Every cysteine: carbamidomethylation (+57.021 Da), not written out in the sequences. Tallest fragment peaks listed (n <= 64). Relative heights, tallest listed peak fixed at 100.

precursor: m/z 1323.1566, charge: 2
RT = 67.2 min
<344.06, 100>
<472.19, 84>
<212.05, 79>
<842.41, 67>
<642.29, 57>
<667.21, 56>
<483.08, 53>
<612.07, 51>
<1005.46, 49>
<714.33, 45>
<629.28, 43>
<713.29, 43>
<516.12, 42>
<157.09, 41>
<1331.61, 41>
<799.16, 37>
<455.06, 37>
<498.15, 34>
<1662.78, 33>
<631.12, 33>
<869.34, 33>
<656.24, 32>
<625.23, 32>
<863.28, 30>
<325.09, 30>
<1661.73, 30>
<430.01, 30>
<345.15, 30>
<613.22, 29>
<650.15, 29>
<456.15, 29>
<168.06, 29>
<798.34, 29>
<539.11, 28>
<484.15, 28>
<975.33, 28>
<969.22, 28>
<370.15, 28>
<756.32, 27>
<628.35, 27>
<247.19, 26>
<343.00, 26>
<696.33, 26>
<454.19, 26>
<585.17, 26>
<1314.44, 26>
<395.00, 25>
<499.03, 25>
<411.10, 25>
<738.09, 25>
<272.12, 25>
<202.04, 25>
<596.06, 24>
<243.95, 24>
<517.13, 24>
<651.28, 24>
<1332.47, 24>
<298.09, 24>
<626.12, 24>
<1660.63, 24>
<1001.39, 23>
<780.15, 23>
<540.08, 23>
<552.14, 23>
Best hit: AISNNEADAVTLDGGLVYEAGLKPNN (confident, 99%)
Precursor mass error: +0.2 ppm
Intensity explained: 39%
Bond coverage: 11 of 25
Cleavage: one end was not made by the enzyme
Stretches of unproven order: A1-S3, N4-E6, A7-D13, G14-V17
Peaks accounted for: 157.09 is a2+; 168.06 is b2-NH3+; 247.19 is y2+; 272.12 is b3+; 344.06 is y3+; 454.19 is y4-H2O+; 472.19 is y4+; 483.08 is b5-NH3+; 585.17 is y5+; 625.23 is y6-NH3+; 629.28 is b6+; 642.29 is y6+; 696.33 is y7-NH3+; 713.29 is y7+; 798.34 is b8-NH3+; 842.41 is y8+; 869.34 is b9-NH3+; 1005.46 is y9+; 1331.61 is y13+; 1332.47 is y13+ isotope

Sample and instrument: Protease: trypsin. Fragmentation: HCD. The fragment scans are low resolution (about ±0.5 m/z).